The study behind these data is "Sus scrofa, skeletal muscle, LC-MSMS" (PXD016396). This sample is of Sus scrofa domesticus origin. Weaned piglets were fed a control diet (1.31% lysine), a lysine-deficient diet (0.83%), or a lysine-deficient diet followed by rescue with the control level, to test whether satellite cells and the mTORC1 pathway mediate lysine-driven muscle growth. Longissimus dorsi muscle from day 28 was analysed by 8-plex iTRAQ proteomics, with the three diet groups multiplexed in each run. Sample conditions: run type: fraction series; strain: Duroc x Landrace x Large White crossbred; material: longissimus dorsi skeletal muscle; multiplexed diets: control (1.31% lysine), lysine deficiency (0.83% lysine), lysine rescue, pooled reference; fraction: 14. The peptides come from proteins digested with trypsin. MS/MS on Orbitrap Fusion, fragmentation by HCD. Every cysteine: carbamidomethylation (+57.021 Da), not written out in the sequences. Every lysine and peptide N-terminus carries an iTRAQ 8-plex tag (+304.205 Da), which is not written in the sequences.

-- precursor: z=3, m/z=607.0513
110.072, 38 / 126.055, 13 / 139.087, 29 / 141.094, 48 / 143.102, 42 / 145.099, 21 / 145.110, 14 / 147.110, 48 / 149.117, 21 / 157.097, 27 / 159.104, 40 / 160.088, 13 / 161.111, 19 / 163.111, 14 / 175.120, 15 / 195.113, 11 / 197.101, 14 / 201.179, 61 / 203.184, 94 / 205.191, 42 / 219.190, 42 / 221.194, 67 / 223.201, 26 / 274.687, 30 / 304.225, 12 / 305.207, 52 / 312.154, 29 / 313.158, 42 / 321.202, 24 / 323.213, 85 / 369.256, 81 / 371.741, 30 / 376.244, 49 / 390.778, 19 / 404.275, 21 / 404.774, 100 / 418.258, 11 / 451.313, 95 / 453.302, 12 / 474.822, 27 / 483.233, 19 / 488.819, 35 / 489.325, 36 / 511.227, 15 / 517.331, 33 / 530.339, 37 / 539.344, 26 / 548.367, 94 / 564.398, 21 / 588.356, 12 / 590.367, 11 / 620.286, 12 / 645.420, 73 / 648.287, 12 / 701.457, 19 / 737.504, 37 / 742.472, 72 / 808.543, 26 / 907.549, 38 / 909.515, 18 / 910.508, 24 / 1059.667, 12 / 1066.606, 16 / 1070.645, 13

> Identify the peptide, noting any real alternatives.
KAPATPPPK
Assignment confidence: 99%

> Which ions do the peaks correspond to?
274.687: y_2++
323.213: y_3++
369.256: b_1++
371.741: y_4++
404.774: b_2++
451.313: y_1+
453.302: b_3++
488.819: b_4++
489.325: b_4++ 13C
530.339: b_5-H2O++
539.344: b_5++
548.367: y_2+
645.420: y_3+
737.504: b_1+
742.472: y_4+
808.543: b_2+
1059.667: b_5-H2O+